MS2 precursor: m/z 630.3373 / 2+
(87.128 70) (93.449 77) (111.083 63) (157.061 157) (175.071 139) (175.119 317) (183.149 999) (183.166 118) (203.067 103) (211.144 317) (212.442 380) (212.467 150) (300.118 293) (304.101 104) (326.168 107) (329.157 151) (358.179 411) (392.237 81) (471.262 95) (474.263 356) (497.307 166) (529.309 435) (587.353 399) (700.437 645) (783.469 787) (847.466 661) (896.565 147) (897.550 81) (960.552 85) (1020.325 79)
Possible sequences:
1) SDPIM(ox)LLK(prop)DR, 90%
Calculated mass: 1258.6591 Da | Backbone bonds with an ion: 7 of 9 | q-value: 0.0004 | Organism: Mus musculus | Measured neutral mass: 1258.660 Da
Matched peaks:
175.07 → a2
175.12 → y1
183.15 → int. PI-CO
203.07 → b2
211.14 → int. PI
300.12 → b3
326.17 → int. DPI
358.18 → int. PIM(ox)
471.26 → int. PIM(ox)L
474.26 → y3
497.31 → y8-CH4SO²⁺
529.31 → y8²⁺
587.35 → y4
700.44 → y5
783.47 → y6-CH4SO
847.47 → y6
960.55 → y7

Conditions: Sample species: Mus musculus. Sample conditions: strain: 3T3-L1; material: differentiating adipocyte cells; extract: acetyl-lysine peptide immunoaffinity enrichment. Proteolysis was carried out with trypsin. Acquisition was done on Q Exactive HF.